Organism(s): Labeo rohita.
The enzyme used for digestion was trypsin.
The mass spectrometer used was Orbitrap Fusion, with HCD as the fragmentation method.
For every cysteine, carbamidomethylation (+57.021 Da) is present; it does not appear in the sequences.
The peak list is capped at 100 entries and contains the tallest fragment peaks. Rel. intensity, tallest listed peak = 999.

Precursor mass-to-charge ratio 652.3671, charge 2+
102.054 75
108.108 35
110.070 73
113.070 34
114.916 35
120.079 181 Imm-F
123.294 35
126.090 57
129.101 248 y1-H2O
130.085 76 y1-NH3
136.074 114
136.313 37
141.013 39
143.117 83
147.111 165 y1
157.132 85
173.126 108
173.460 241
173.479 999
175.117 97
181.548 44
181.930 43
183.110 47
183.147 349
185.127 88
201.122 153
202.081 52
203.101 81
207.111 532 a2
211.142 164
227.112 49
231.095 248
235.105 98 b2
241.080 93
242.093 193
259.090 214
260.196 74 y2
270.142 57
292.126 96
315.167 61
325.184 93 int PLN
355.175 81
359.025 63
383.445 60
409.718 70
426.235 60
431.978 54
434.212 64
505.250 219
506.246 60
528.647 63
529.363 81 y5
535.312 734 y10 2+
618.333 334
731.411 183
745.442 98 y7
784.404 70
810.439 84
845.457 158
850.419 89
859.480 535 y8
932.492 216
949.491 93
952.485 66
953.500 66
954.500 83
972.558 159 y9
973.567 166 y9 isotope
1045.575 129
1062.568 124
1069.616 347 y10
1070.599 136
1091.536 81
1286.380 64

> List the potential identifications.
SFPLNTDLGVLK, 99%
Likely interfering peptide: EELSNILAQMR (2+, m/z 652.34): 175.117 = y1 | 259.090 = b2 | 434.212 = y3 | 505.250 = y4 | 618.333 = y5 | 731.411 = y6 | 845.457 = y7 | 932.492 = y8 | 1045.575 = y9